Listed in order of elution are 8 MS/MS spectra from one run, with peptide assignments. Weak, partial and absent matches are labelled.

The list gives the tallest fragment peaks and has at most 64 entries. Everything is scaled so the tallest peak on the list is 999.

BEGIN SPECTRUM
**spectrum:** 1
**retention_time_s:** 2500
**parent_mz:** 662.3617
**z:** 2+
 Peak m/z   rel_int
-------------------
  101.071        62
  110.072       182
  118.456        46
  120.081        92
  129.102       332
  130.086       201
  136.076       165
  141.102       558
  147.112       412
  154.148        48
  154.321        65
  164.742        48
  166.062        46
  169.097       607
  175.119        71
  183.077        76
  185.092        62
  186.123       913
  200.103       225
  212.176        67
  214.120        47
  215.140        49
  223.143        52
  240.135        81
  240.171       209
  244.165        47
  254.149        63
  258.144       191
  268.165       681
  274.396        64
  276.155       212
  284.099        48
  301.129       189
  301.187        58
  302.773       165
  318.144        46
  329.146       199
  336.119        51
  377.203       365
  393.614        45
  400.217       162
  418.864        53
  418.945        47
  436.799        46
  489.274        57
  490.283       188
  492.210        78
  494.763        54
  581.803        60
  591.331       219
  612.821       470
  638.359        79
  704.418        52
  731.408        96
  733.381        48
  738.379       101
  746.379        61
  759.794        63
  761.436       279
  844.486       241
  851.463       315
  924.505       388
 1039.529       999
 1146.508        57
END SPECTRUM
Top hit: VK(+57.02)DYGLTLTEK
Assignment confidence: 70%
Lower-ranked matches: something else 30%
Precursor neutral mass: 1322.709 Da
Interpreted peaks: y1-H2O 129.102, y1-NH3 130.086, immonium Y 136.076, y1 147.112, int. LT 215.140, y2-H2O 258.144, b2-NH3 268.165, y2 276.155, int. DYG 336.119, y3 377.203, b3 400.217, y4 490.283, y5 591.331, y10^2+ 612.821, y6 704.418, b6 733.381, y7 761.436, y8 924.505, y9 1039.529

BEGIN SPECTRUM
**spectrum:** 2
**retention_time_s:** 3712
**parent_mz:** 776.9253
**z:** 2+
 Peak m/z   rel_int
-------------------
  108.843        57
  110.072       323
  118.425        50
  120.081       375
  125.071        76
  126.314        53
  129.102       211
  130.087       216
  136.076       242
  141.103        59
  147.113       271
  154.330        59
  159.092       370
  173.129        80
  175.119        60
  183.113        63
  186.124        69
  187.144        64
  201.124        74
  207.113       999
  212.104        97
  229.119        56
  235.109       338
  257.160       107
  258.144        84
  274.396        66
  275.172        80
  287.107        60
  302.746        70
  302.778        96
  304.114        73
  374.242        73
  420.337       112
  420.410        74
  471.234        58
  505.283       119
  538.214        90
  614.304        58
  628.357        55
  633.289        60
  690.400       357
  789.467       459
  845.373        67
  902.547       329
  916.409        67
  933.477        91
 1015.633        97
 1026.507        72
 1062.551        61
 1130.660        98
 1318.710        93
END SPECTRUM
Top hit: SFSTDLLVK(+57.02)MVQK
Assignment confidence: 75%
Lower-ranked matches: something else 25%
Precursor neutral mass: 1551.836 Da
Interpreted peaks: immonium F 120.081, y1-H2O 129.102, y1-NH3 130.087, y1 147.113, int. DL-CO 201.124, a2 207.113, int. DL 229.119, b2 235.109, y2-H2O 257.160, y2-NH3 258.144, y2 275.172, int. STD 304.114, y3 374.242, y4 505.283, b5 538.214, b6-H2O 633.289, y5 690.400, y6 789.467, y7 902.547, y8 1015.633, y9 1130.660

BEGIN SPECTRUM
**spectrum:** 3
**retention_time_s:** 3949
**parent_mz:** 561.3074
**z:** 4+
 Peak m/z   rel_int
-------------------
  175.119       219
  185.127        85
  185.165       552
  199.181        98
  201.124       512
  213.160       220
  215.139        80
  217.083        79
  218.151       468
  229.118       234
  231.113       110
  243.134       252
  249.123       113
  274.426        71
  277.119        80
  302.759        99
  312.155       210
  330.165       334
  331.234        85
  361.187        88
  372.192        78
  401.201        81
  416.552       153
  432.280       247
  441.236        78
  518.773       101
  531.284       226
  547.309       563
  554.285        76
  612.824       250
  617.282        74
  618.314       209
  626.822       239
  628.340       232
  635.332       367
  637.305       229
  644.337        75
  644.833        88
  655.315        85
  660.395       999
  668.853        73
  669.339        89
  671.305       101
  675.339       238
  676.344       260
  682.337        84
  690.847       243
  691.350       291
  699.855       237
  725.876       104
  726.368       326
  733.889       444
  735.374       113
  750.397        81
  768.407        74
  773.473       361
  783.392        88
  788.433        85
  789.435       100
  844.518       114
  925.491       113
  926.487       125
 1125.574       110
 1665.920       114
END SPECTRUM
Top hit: EFLQHIK(+57.02)TSEQALLDTIAK
Assignment confidence: 60%
Lower-ranked matches: EFLQHIKTSE(+57.02)QALLDTIAK 10%; something else 30%
Too few site-determining ions to place the modification firmly.
Precursor neutral mass: 2241.200 Da
Interpreted peaks, assuming the first: int. AL 185.127, y2-NH3 201.124, int. TI 215.139, int. SE 217.083, y2 218.151, int. LD 229.118, a2 249.123, b2 277.119, int. LDT-H2O 312.155, int. LDT 330.165, y3 331.234, b3-H2O 372.192, int. DTIA 401.201, y4 432.280, y5 547.309, b10-H2O^2+ 626.822, b5-H2O 637.305, b5 655.315, y6 660.395, b11-H2O^2+ 690.847, b11-NH3^2+ 691.350, b11^2+ 699.855, b12-H2O^2+ 726.368, b12^2+ 735.374, b6-H2O 750.397, b6 768.407, y7 773.473, y8 844.518

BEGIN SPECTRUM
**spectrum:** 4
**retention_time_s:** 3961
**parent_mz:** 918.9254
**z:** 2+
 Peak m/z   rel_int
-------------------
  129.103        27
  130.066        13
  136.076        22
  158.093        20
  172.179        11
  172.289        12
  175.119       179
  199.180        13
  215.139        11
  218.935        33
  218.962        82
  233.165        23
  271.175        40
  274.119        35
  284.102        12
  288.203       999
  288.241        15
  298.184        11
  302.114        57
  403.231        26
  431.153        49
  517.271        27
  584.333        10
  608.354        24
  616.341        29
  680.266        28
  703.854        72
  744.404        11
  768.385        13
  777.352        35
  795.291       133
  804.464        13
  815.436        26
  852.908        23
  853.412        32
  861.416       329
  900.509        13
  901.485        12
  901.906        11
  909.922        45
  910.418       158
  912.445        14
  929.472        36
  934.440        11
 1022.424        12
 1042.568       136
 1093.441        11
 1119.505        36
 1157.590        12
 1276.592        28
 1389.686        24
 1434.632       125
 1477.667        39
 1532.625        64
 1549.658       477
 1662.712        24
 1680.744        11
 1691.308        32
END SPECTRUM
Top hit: unidentified
Precursor neutral mass: 1835.836 Da

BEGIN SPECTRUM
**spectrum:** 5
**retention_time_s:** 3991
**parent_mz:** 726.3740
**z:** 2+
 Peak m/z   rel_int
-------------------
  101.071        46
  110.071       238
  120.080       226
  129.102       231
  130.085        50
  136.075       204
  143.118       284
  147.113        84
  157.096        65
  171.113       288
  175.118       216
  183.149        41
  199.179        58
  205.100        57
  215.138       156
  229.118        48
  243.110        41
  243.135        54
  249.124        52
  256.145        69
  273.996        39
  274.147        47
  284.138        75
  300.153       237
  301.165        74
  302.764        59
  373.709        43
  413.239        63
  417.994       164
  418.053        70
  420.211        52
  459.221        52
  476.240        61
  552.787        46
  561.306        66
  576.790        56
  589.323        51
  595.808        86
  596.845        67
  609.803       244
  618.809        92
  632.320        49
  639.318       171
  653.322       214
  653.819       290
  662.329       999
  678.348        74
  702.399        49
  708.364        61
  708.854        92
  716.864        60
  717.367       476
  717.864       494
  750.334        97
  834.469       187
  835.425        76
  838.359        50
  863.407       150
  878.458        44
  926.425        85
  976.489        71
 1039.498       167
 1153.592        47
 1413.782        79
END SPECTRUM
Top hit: AVEILADIIQNSK with a calcium ion in place of two protons (+37.947 Da) (unlocalised)
Assignment confidence: 90%
Protein: Mitochondrial-processing peptidase subunit beta (UQCR-C1, Q9VFF0)
Organism: Drosophila melanogaster
Precursor neutral mass: 1450.733 Da
Interpreted peaks: immonium Q 101.071, y1-H2O 129.102, y1-NH3 130.085, a2 143.118, y1 147.113, b2 171.113, b3 300.153, b4 413.239, y4-NH3 459.221, y4 476.240, y10^2+ 576.790, y5 589.323, y11-H2O^2+ 632.320, y6 702.399, p-H2O^2+ 717.367, p-NH3^2+ 717.864, b7 750.334, y7-NH3 838.359, b8 863.407, y8 926.425, b9 976.489, y9 1039.498

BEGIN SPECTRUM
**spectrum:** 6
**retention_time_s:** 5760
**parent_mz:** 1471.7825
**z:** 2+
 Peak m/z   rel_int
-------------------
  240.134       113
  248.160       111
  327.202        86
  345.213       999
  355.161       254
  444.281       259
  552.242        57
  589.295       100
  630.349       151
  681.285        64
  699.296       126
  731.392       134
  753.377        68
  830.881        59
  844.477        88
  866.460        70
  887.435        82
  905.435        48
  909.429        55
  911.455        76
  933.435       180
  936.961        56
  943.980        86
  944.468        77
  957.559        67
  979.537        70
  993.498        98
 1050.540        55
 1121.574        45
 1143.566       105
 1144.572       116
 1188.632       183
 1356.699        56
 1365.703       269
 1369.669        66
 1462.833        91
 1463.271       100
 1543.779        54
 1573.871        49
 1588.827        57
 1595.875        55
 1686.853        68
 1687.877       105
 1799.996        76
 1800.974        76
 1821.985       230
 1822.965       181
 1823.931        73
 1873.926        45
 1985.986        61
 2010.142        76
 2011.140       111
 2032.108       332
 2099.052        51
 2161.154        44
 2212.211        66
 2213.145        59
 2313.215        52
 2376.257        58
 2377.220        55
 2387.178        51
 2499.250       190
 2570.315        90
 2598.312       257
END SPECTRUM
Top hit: VLPAADGGTEPLPEGLFWLLLTGEVPTK and a sodium ion in place of a proton (+21.982 Da), position not fixed by the fragments
Assignment confidence: 90%
Precursor neutral mass: 2941.550 Da
Interpreted peaks: int. PAA 240.134, y2 248.160, y3-H2O 327.202, y3 345.213, int. PAAD 355.161, y4 444.281, y6 630.349, y7 731.392, y8 844.477, b10 911.455, y9 957.559, b12 1121.574, y22^2+ 1188.632, y26-H2O^2+ 1356.699, y26^2+ 1365.703, b14 1369.669, p-NH3^2+ 1463.271, y14 1573.871, b17 1686.853, y16 1821.985, b19 1985.986, y18 2032.108, b20 2099.052, y19 2161.154, b22 2313.215, y22 2376.257, b24 2499.250, b25 2598.312

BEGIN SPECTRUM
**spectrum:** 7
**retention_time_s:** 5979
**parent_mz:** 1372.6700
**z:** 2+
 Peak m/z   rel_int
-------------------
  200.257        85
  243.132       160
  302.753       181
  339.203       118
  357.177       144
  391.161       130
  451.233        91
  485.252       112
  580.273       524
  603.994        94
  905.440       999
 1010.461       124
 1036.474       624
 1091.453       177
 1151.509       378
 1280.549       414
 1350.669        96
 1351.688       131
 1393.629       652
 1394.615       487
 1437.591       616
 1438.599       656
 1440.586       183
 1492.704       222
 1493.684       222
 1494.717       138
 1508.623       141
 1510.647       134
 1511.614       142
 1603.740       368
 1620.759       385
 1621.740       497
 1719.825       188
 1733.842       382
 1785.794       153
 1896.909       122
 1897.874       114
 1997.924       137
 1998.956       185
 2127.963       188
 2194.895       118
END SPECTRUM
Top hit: IENFLQTYLQVIEDMPLDEFER at M+2
Assignment confidence: 85%
Lower-ranked matches: IENFLQ(+0.98)TYLQVIEDMPLDEFER at M+1 15%
A deamidated peptide is hard to tell from a heavier isotope of the unmodified one.
Formula: C124H188N28O40S
Protein: Insulin-degrading enzyme (Ide, P22817)
Organism: Drosophila melanogaster
Precursor neutral mass: 2743.325 Da (M+2 peak)
Interpreted peaks, assuming the first: b2 243.132, b3 357.177, int. ENF 391.161, y3 451.233, y4 580.273, y7 905.440, y8 1036.474, y9 1151.509, y10 1280.549, y11 1393.629, y12 1492.704, y13-NH3 1603.740, y13 1620.759, y14 1733.842, y15 1896.909

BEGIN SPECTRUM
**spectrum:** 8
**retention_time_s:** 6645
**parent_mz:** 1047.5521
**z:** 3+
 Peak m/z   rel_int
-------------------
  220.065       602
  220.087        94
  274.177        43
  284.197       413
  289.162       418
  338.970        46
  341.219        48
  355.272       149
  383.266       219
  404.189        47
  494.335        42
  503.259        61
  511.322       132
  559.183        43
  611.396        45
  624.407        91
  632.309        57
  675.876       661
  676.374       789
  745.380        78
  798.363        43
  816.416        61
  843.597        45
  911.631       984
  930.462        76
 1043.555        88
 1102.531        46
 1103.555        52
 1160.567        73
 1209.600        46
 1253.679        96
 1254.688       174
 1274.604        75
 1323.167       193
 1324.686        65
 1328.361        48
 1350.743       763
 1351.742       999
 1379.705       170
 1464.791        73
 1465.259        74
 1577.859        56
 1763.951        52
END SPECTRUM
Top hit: IVAVIGAVVDVQFDDNLPPILNALEVDNR with a sodium ion in place of a proton (+21.982 Da) (unlocalised)
Assignment confidence: 90%
Precursor neutral mass: 3139.634 Da
Interpreted peaks: b3 284.197, y2 289.162, int. ILN 341.219, a4 355.272, b4 383.266, y3 404.189, y4 503.259, b7 624.407, y5 632.309, y12^2+ 675.876, y12^2+ 13C 676.374, y6 745.380, y7 816.416, y8 930.462, y9 1043.555, y19^2+ 1102.531, y21^2+ 1209.600, y11 1253.679, y24^2+ 1323.167, y12 1350.743, y12 13C 1351.742, y25^2+ 1379.705, y14 1577.859

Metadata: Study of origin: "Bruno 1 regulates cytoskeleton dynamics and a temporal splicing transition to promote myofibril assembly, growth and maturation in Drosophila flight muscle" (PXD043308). Species sampled: Drosophila melanogaster. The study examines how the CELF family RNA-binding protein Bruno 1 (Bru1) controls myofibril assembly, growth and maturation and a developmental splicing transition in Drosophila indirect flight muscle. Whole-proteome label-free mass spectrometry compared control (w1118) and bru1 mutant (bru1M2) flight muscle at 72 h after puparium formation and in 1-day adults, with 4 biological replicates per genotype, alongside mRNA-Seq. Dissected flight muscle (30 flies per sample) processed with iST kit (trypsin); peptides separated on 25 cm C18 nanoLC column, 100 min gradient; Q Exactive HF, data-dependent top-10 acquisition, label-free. Sample details: material: flight muscle. Proteins were proteolysed with trypsin. Setup: Q Exactive HF, HCD.